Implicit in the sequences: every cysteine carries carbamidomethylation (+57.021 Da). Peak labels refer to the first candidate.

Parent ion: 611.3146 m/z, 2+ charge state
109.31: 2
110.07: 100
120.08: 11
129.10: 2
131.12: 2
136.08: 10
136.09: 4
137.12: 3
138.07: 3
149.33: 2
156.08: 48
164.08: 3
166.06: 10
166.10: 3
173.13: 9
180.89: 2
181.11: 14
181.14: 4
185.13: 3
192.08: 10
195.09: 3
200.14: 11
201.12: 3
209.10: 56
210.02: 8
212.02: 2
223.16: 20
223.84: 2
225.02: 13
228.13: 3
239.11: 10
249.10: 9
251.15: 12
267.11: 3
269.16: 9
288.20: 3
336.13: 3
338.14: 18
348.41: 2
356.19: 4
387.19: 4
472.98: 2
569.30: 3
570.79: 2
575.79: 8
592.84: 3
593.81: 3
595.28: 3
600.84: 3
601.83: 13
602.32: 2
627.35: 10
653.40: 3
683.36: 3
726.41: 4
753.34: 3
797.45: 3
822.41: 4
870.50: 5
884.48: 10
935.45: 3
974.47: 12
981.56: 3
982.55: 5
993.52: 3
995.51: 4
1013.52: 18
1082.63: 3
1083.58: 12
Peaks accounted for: {"y1": 156.08, "y2": 269.16, "y3": 356.19, "y6": 627.35, "y7": 726.41, "y8": 797.45, "y9": 884.48, "y10": 1013.52, "y11++": 575.79, "b2": 209.10, "b3": 338.14, "b6": 595.28, "b8": 753.34, "y1-H2O": 138.07, "y2-H2O": 251.15, "y10-H2O": 995.51, "b10-H2O": 935.45, "a2": 181.11, "internal VT-CO": 173.13, "internal VT": 201.12, "internal HE-CO": 239.11, "internal HE-H2O": 249.10, "internal HE": 267.11, "internal ESAV": 387.19, "imm H": 110.07}
Best match: AHESAVTGLSLH (prob. 99%)
Modified residues: none
Elemental formula: C52H84N16O18
Theoretical neutral mass: 1220.6149 Da
Intensity explained: 62%
Backbone bonds with an ion: 10 of 11
Protein's organism: Homo sapiens
Order not fixed by the main ion series: T7-G8

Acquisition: The sample was obtained from Homo sapiens. Sample conditions: material: cultured cells; method: SILAC triplex (light, medium, heavy), Q Exactive HCD DDA; mixed cell types: embryonic stem cells, embryonic stem cell-derived MSC, bone marrow-derived MSC; extract: chromatin-bound protein fraction; fraction: 7. Method used for fragmentation: HCD.